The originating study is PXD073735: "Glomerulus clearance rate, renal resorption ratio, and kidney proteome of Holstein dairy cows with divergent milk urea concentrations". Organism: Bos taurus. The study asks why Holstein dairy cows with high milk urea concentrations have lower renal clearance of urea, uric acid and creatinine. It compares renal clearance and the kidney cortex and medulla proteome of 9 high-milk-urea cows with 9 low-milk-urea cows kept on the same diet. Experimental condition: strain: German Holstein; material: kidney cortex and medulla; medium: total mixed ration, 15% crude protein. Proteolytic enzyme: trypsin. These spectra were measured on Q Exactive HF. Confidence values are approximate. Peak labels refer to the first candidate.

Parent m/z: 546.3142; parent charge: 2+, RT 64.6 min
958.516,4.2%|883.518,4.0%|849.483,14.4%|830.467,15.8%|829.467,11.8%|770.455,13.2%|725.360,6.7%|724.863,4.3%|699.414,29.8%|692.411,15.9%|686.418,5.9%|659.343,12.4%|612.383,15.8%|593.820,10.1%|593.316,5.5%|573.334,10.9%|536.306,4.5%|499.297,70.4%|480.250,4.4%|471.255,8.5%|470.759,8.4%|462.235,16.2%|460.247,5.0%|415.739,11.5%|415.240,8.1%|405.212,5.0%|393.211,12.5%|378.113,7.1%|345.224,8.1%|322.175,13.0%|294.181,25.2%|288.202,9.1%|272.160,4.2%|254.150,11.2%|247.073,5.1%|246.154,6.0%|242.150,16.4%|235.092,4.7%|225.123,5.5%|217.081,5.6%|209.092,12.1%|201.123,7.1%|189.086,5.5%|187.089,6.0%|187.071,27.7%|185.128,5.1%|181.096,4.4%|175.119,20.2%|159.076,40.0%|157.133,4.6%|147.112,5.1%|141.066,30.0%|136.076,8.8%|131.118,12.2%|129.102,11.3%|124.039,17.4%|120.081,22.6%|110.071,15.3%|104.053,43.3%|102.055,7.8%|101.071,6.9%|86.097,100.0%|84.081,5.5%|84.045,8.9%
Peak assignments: y_1 175.119; y_2 246.154; y_3 345.224; y_5 499.297; y_6 612.383; y_7 699.414; y_8 770.455; b_2 209.092; b_3 322.175; b_4 393.211; b_5 480.250; b_5-H2O 462.235; a_1 84.045; a_2 181.096; a_3 294.181; internal AS-H2O 141.066; internal IA-CO 157.133; internal AS 159.076; internal IA 185.128; internal SL 201.123; internal PGV 254.150; internal IAS 272.160; imm. L/I 86.097; imm. Q 101.071
Interpretation: [-17.0265]-QPIASLPGVAR 99%
Theoretical neutral mass: 1090.6135 Da | Explained intensity: 53% | Source protein: Delta-aminolevulinic acid dehydratase (ALAD, Q58DK5) | Residues: 45-55 | Observed mass: 1090.614 Da | Residues the ladder does not order: Q1-P2, P7-G8